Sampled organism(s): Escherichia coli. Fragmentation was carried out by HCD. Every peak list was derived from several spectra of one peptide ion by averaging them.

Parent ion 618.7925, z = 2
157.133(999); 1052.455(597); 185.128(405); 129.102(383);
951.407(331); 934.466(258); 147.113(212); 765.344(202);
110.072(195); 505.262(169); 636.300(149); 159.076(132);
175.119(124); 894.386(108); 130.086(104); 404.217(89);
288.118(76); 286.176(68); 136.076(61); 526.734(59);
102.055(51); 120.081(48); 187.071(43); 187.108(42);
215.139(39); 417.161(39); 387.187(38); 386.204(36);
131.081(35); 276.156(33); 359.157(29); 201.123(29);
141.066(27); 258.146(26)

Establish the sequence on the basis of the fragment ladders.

With a charge of 2+, the precursor at m/z 618.7925 amounts to 1235.570 Da as a neutral molecule.

y ions, from the C-terminus, starting at water plus a proton (19.018):
y1 147.113: +128.095 = K
y2 276.156: +129.043 = E
y3 404.217: +128.061 = Q
y4 505.262: +101.045 = T
y5 636.300: +131.038 = M
y6 765.344: +129.044 = E
y7 894.386: +129.042 = E
y8 951.407: +57.021 = G
y9 1052.455: +101.048 = T
From the last y ion to the whole peptide (MH+): 184.12 = a gap that may be A + L/I (this step gives no order)

b-ion ladder, read starting at the N-terminus, from a single proton (1.007):
b2 185.128: +184.121 = a gap that may be A + L/I (this step gives no order)
b3 286.176: +101.048 = T

Together the steps give <gap 184.121>TGEEMTQEK, with each open stretch written as its mass.

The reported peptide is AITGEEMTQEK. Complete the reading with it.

- AI: calculated 184.121, observed 184.121
The whole peptide comes to 1235.570 Da, against 1235.570 measured.

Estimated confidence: almost certain, 99%
Ions assigned:
- a(2), 157.133
- y(9), 1052.455
- b(2), 185.128
- y(1)-H2O, 129.102
- y(8), 951.407
- y(1), 147.113
- y(6), 765.344
- y(4), 505.262
- y(5), 636.300
- internal TG, 159.076
- y(7), 894.386
- y(1)-NH3, 130.086
- y(3), 404.217
- internal TGE, 288.118
- b(3), 286.176
- y(9) 2+, 526.734
- E immonium, 102.055
- internal GE, 187.071
- internal IT, 215.139
- internal TGEE, 417.161
- y(3)-NH3, 387.187
- y(3)-H2O, 386.204
- internal TG-CO, 131.081
- y(2), 276.156
- internal TQE, 359.157
- internal TG-H2O, 141.066
- y(2)-H2O, 258.146